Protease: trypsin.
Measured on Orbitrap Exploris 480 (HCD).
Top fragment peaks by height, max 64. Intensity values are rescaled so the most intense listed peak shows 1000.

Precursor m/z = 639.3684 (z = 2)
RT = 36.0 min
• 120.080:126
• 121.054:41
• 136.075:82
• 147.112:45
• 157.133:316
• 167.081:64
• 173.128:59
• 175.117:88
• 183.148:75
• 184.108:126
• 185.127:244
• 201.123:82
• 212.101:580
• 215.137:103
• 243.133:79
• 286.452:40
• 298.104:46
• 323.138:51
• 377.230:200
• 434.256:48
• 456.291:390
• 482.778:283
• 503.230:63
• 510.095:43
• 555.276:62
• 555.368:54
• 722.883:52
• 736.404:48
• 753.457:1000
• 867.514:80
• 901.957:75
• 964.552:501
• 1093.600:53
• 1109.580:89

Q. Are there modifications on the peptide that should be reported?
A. Negative.

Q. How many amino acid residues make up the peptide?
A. Residues: 12.

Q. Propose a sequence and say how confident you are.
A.
1) ALEPNPTVPAIR | probable, 90%

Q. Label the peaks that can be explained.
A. 157.13 a2, 173.13 internal TV-CO, 175.12 y1, 184.11 internal PN-CO, 185.13 b2, 201.12 internal TV, 212.10 internal PN, 215.14 internal LE-CO, 243.13 internal LE, 377.23 y7++, 434.26 y8++, 456.29 y4, 482.78 y9++, 555.37 y5, 753.46 y7, 867.51 y8, 964.55 y9, 1093.60 y10

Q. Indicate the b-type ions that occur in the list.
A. b2.

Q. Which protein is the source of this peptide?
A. Tat-binding homolog 7 (lex-1, P54816), residues 711 to 722.

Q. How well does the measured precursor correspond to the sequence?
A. Compared with the calculated m/z (639.3642), the error amounts to +6.5 ppm.